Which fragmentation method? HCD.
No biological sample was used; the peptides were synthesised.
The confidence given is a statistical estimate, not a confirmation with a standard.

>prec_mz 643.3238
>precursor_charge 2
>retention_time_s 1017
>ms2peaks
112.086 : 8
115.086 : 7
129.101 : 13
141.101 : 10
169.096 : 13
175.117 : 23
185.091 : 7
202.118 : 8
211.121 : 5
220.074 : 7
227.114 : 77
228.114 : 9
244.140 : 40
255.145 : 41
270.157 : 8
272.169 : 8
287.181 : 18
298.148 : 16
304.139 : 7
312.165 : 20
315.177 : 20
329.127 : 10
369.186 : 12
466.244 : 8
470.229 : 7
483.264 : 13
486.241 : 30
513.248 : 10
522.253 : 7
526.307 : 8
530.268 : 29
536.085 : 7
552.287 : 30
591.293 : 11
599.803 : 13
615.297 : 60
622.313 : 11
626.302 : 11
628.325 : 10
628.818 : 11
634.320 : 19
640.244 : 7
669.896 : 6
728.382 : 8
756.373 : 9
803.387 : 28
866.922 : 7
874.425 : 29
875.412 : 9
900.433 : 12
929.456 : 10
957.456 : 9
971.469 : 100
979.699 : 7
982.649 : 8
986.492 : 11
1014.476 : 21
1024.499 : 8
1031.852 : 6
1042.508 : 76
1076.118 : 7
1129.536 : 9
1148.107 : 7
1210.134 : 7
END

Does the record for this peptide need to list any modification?
Yes. Modification(s): carbamidomethylation on C6.

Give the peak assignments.
imm(R-NH3) 112.086; internal AP-CO 141.101; internal AP 169.096; y1 175.117; b2-NH3 227.114; b2 244.140; y2-NH3 255.145; y2 272.169; a3 287.181; b3-NH3 298.148; y3-NH3 312.165; b3 315.177; internal PAC[+57.0215] 329.127; y4-NH3 369.186; b5-NH3 466.244; b10-H2O²⁺ 470.229; b5 483.264; y10²⁺ 486.241; y6-NH3 513.248; y6 530.268; y12-NH3²⁺ 591.293; y12²⁺ 599.803; p-H2O²⁺ 634.320; a7 728.382; b7 756.373; y8 803.387; y9 874.425; b9 900.433; a10 929.456; b10 957.456; y10 971.469; b11 1014.476; y11-H2O 1024.499; y11 1042.508

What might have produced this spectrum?
SRAPAC[+57.0215]LGSGGPR
Assignment confidence: 99%